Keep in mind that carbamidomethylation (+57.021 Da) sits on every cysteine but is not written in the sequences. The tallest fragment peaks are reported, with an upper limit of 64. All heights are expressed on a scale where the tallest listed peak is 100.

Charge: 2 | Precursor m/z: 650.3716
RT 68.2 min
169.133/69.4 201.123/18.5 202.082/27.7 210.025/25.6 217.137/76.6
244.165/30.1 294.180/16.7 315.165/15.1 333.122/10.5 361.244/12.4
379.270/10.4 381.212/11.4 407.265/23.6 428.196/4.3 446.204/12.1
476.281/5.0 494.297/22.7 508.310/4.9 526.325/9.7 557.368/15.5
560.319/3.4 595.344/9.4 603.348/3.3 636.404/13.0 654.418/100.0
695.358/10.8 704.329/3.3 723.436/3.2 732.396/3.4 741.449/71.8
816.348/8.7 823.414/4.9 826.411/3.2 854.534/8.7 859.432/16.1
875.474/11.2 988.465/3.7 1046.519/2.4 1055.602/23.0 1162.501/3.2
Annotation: 201.123 is IS internal, 202.082 is SN internal, 217.137 is a2, 294.180 is PPV internal, 315.165 is SNI internal, 333.122 is MSN internal, 361.244 is y3, 381.212 is SPPV internal, 407.265 is PPVI internal, 428.196 is b4-18, 446.204 is b4, 476.281 is y9-17^2, 508.310 is PPVIT internal, 557.368 is y5, 636.404 is y6-18, 654.418 is y6, 723.436 is y7-18, 741.449 is y7, 854.534 is y8, 1055.602 is y10
Call: IMSNISPPVITK [near certain, 99%]
Modified residues: none; Elemental formula: C58H102N14O17S; Calculated monoisotopic mass: 1298.7268 Da; Matched intensity: 65%; Protein match: Olfactomedin-4 (si:ch211-194m7.8, A0A1S3KM81); Protein positions: 189-200; Residues whose order the peaks leave open: I1-M2, S3-N4, P8-V9, I10-K12

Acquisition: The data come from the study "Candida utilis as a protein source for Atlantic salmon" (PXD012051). Sample: Salmo salar. Proteins were digested with trypsin. The experiment used Q Exactive as its mass spectrometer.